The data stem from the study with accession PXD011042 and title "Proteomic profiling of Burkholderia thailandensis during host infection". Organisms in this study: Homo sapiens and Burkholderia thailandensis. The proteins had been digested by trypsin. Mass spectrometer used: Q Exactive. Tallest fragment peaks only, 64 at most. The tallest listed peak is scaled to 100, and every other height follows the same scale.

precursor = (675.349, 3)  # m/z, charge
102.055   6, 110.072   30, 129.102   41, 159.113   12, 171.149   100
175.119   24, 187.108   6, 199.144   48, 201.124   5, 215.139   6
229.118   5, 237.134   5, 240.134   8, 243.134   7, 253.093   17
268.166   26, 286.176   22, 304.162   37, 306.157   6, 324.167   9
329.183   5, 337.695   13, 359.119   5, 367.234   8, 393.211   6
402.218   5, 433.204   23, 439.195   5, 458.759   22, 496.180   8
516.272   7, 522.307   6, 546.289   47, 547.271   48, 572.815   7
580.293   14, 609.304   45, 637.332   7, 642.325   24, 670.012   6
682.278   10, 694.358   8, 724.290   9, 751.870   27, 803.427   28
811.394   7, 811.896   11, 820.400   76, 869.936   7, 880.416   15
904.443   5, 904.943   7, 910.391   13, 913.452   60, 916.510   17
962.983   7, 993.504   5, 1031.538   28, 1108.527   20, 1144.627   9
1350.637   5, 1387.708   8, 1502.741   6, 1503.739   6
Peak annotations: 175.119 = y1, 304.162 = y2, 433.204 = y3, 546.289 = y4, 337.695 = y5++, 803.427 = y6, 402.218 = y6++, 916.510 = y7, 458.759 = y7++, 1031.538 = y8, 516.272 = y8++, 1144.627 = y9, 572.815 = y9++, 1387.708 = y11, 694.358 = y11++, 1502.741 = y12, 751.870 = y12++, 820.400 = y13++, 869.936 = y14++, 580.293 = y14+++, 913.452 = y15++, 609.304 = y15+++, 962.983 = y16++, 642.325 = y16+++, 199.144 = b2, 286.176 = b3, 522.307 = b5, 637.332 = b6, 880.416 = b8, 993.504 = b9, 1108.527 = b10, 329.183 = y5-NH3++, 393.211 = y6-H2O++, 811.394 = y13-H2O++, 904.443 = y15-H2O++, 904.943 = y15-NH3++, 268.166 = b3-H2O, 367.234 = b4-H2O, 171.149 = a2, 159.113 = int. VS-CO, 187.108 = int. VS, 201.124 = int. ID-CO, 215.139 = int. EI-CO, 229.118 = int. ID, 237.134 = int. VH, 243.134 = int. EI, 253.093 = int. HD, 306.157 = int. SVH-H2O, 324.167 = int. SVH, 359.119 = int. DNE, 439.195 = int. SVHD, 496.180 = int. HDNE, 102.055 = immonium E, 110.072 = immonium H, 811.896 = y13-H2O++ isotope, 1503.739 = y12 isotope
Possible sequences:
* VVSVHDNEIDLEKIEER | firm
Modified residues: none; Monoisotopic mass: 2023.0222 Da; Share of listed intensity explained: 88%; Bond coverage: 15 of 16; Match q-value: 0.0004; Protein: UPF0250 protein C7S16_3115 (C7S16_3115, A0AAW9CTU3); Order taken from the database: N7-E8